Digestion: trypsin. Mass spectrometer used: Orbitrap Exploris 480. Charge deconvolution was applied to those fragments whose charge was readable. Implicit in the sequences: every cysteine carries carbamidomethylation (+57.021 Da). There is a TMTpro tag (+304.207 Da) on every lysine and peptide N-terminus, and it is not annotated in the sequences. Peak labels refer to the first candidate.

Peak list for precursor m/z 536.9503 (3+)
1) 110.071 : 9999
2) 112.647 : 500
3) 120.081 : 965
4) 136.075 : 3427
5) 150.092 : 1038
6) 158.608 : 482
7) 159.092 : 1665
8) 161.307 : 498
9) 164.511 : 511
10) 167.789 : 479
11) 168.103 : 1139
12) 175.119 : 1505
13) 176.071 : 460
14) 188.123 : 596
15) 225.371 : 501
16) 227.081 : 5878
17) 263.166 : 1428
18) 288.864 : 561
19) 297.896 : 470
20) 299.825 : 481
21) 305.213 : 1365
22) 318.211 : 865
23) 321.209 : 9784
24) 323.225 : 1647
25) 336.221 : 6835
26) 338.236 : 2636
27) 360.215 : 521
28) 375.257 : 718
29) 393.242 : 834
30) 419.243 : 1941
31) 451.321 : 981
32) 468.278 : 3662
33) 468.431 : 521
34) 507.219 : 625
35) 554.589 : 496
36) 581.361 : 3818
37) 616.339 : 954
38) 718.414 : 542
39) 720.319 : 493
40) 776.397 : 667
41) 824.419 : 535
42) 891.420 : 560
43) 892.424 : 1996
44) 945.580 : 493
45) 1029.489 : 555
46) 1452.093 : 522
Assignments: y1 = 175.119; y3 = 419.243; y6 = 776.397; y7 = 891.420; b1 = 468.278; b2 = 581.361; b3 = 718.414; immonium H = 110.071; immonium Y = 136.075; cleaved tag = 305.213
Candidate: YLHDELDLMR
Confidence in the match: almost certain, 98%
Elemental formula: C65[13C]7H114N16[15N]2O21S
Calculated mass: 1607.8302 Da
Backbone bonds with an ion: 6 of 9
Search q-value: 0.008
Observed mass: 1607.829 Da
Order not shown by the fragments: E5-D7, L8-M9